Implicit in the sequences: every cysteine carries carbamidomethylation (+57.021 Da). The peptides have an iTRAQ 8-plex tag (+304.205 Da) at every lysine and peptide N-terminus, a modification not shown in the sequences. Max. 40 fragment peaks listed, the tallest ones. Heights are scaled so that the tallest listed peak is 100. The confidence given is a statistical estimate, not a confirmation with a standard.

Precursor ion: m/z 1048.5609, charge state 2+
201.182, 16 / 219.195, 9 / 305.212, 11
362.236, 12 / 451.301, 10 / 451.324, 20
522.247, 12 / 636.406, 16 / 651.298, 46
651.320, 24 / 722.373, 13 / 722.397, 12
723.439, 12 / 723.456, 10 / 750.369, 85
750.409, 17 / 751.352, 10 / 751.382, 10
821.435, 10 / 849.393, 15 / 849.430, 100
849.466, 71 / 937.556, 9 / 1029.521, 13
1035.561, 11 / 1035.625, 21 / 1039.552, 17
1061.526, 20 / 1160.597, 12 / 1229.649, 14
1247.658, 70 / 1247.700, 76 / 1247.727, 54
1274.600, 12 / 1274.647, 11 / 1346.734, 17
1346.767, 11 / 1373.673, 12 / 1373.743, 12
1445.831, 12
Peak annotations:
  451.32 y1
  636.41 y3
  723.44 y4
  1035.63 y7
  1247.70 y9
  1346.77 y10
  1445.83 y11
  362.24 b1
  651.30 b3
  750.37 b4
  849.43 b5
  1061.53 b7
  1160.60 b8
  1274.65 b9
  1039.55 precursor-H2O++
  305.21 tag ion
ID: GCEVVPDVNVSGQK
Match confidence: near certain
Runners-up: none close
Modified residues: only the fixed ones
Chemical formula: C75[13C]14H150N24[15N]2O29S
Share of listed intensity explained: 51%
Cleavages seen: 10 of 13
Taxon: Felis catus

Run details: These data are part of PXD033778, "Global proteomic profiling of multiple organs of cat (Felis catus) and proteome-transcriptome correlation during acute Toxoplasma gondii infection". Source organism: Felis catus. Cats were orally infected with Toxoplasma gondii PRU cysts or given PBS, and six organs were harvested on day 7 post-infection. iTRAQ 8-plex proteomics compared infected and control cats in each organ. Recorded for this sample: time: 7 days post-infection. The digest was prepared with trypsin. Spectrometer: TripleTOF 5600.